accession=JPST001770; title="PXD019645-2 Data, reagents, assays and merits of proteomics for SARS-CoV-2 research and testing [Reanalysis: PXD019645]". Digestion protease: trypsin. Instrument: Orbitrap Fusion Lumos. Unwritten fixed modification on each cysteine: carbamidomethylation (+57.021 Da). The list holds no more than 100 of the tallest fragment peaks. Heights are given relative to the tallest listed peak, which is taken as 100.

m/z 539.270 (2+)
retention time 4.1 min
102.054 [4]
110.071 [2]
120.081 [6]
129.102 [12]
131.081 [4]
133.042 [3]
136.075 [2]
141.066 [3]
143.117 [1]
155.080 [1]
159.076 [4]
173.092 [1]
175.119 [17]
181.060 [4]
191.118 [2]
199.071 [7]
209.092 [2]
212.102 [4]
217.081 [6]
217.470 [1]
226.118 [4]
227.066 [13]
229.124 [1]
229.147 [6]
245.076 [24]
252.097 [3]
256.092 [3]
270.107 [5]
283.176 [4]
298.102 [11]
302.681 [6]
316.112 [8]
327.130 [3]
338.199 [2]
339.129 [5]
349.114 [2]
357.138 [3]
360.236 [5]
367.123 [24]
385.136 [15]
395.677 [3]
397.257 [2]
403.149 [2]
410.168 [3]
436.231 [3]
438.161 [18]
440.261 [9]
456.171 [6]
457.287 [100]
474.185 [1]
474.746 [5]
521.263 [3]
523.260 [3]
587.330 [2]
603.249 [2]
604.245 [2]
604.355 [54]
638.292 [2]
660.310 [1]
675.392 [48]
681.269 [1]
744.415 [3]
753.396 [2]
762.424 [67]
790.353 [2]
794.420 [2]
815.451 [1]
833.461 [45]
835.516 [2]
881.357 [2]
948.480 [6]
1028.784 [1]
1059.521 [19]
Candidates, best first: {"EDASAFPGKR": "almost certain"}
Calculated mass: 1076.5251 Da
Intensity explained: 74%
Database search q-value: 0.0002
Order not fixed by the main ion series: G8-K9
Annotated peaks:
ion	m/z
a1	102.054
Imm-F	120.081
int. AS-CO	131.081
int. AS-H2O	141.066
int. PG	155.080
int. AS	159.076
y1	175.119
a2	217.081
b2-H2O	227.066
b2	245.076
int. PGK	283.176
b3-H2O	298.102
y5^2	302.681
b3	316.112
y6^2	338.199
y3	360.236
b4-H2O	385.136
b4	403.149
y4-NH3	440.261
b5-H2O	456.171
y4	457.287
b5	474.185
y9^2	474.746
y5-NH3	587.330
y5	604.355
y6	675.392
y7-H2O	744.415
y7	762.424
y8-H2O	815.451
y8	833.461
y9	948.480